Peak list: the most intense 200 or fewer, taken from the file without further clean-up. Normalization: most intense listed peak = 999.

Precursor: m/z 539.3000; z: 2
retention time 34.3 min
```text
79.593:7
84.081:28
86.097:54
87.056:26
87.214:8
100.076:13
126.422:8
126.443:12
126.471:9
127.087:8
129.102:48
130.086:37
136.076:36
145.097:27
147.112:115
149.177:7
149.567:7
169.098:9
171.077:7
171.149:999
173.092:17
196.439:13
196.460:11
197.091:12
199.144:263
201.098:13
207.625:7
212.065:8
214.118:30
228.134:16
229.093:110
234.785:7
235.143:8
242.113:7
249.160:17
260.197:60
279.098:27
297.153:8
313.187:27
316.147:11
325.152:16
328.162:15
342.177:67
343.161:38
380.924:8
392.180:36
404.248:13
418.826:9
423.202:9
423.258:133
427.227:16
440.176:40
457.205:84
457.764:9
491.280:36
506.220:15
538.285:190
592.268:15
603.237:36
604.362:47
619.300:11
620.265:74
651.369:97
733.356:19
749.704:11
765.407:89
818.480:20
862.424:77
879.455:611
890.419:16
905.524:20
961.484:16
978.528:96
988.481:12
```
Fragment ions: 147.112: y1 +K; 260.197: y2 +L; 423.258: y3 +Y; 651.369: y5 +ID; 765.407: y6 +N; 879.455: y7 +N; 978.528: y8 +V; 199.144: b2 +VV; 313.187: b3 +N; 427.227: b4 +N; 129.102: y1-H2O; 130.086: y1-NH3; 862.424: y7-NH3; 961.484: y8-NH3; 171.149: a2; 201.098: int NN-CO; 214.118: int VN; 228.134: int NI; 229.093: int NN; 279.098: int DY; 328.162: int VNN; 342.177: int NNI; 343.161: int NID; 392.180: int IDY; 457.205: int NNID; 506.220: int NIDY; 84.081: immonium K-NH3; 86.097: immonium L/I; 87.056: immonium N; 136.076: immonium Y
Proposed peptide: VVNNIDYLK (confident, 99%)
PTMs: none
Molecular formula: C49H80N12O15
Calculated mass: 1076.5866 Da
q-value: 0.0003
Source protein: Fructose-bisphosphate aldolase (SMACR_08213, A0A8S8ZDL3)
Protein positions: 307-315
Taxon: Sordaria macrospora
Observed mass: 1076.585 Da
Specificity: one end was not made by the enzyme

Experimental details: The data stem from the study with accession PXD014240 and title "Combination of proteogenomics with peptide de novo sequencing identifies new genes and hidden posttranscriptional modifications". The sample was sourced from Sordaria macrospora. Digest: trypsin.